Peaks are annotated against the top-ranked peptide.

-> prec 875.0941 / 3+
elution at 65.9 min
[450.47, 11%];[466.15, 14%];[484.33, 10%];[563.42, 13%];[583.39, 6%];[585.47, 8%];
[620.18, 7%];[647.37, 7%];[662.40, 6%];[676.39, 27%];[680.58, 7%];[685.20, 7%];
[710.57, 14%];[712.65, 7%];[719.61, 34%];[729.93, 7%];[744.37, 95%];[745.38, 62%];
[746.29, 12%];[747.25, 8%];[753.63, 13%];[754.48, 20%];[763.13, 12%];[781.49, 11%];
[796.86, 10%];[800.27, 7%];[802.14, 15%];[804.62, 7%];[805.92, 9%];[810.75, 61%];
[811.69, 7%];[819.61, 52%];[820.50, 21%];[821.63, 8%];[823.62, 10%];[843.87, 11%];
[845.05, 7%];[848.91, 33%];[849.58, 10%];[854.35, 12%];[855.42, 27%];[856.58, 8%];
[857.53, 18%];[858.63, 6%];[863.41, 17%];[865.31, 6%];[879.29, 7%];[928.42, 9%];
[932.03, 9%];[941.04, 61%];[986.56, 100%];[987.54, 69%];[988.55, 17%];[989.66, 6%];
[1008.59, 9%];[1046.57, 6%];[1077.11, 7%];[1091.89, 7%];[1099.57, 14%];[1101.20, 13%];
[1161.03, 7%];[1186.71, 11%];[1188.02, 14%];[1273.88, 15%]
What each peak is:
- 647.37: y5
- 710.57: b13-H2O(2+)
- 719.61: b13(2+)
- 744.37: y6
- 763.13: b14(2+)
- 800.27: y14(2+)
- 819.61: b15(2+)
- 848.91: y15(2+)
- 855.42: y7-H2O
- 856.58: y7-H2O isotope
- 928.42: b8
- 986.56: y8
- 987.54: y8 isotope
- 1099.57: y9
- 1186.71: y10
Best hit: M[Oxidation]PVKPDDEPPDLSSIIEPITEER
Est. probability: 90%
Mods: oxidation on M1
Molecular formula: C113H183N27O42S
Calculated monoisotopic mass: 2622.2735 Da
Precursor mass error: -4.9 ppm
Intensity explained: 42%
From protein: Chromodomain-helicase-DNA-binding protein 7 (CHD7, Q9P2D1)
Precursor neutral mass: 2622.260 Da

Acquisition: Origin (species): Homo sapiens. The digest was prepared with trypsin. Mass spectrometer LTQ Orbitrap Velos, fragmentation CID. The fragment scans are low resolution (about ±0.5 m/z).